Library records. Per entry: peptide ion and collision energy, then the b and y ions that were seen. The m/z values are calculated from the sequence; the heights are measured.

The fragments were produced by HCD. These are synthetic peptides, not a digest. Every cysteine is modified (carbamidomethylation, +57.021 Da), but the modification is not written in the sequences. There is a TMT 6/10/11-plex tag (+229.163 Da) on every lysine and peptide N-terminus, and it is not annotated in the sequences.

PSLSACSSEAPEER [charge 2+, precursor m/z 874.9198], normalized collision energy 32
175.12[80] y1
304.16[76] y2
327.22[2] b1
414.26[38] b2
433.20[2] y3
527.34[47] b3
530.26[44] y4
601.29[98] y5
614.37[37] b4
685.41[27] b5
730.34[7] y6
817.37[12] y7
845.44[19] b6
904.40[17] y8
932.47[15] b7
1019.50[16] b8
1064.43[22] y9
1135.47[30] y10
1148.55[100] b9
1219.58[82] b10
1222.50[58] y11
1335.58[23] y12
1422.62[22] y13
1445.68[32] b12
1574.72[35] b13

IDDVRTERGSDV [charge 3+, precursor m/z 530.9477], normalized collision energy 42
118.09[5] y1
233.11[4] y2
343.25[9] b1
414.74[2] b5^2
458.28[28] b2
460.23[100] y8^2
509.77[66] y9^2
529.79[2] b7^2
533.27[3] y5
567.28[3] y10^2
573.31[99] b3
662.31[3] y6
672.38[3] b4
763.36[11] y7

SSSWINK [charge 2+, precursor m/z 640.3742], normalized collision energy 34
317.20[48] b1
376.28[66] y1
404.23[15] b2
490.32[100] y2
491.27[40] b3
603.40[39] y3
677.35[70] b4
789.48[18] y4
790.43[63] b5
876.51[37] y5
904.47[16] b6
963.55[41] y6

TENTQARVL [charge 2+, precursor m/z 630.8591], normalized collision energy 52
132.10[7] y1
231.17[16] y2
331.22[49] b1
387.27[12] y3
458.31[12] y4
460.26[91] b2
574.30[100] b3
586.37[7] y5
675.35[37] b4
687.41[7] y6
801.46[9] y7
803.41[22] b5
874.45[10] b6
930.50[5] y8

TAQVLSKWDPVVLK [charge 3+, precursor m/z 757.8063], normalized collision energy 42
331.22[50] b1
376.28[100] y1
402.26[37] b2
489.36[59] y2
530.31[64] b3
543.33[2] y7^2
588.43[37] y3
593.88[17] b7^2
629.38[35] b4
686.92[7] b8^2
687.50[5] y4
721.96[2] y8^2
742.47[22] b5
744.43[77] b9^2
765.48[2] y9^2
784.55[80] y5
792.96[3] b10^2
822.02[2] y10^2
829.50[10] b6
842.50[6] b11^2
892.03[2] b12^2
899.58[6] y6
1085.66[4] y7
1186.76[2] b7

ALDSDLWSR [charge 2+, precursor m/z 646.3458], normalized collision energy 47
175.12[63] y1
262.15[17] y2
301.21[44] b1
414.29[16] b2
448.23[10] y3
529.32[41] b3
561.31[60] y4
616.35[13] b4
676.34[3] y5
731.38[100] b5
763.37[22] y6
844.46[9] b6
878.40[3] y7
991.48[2] y8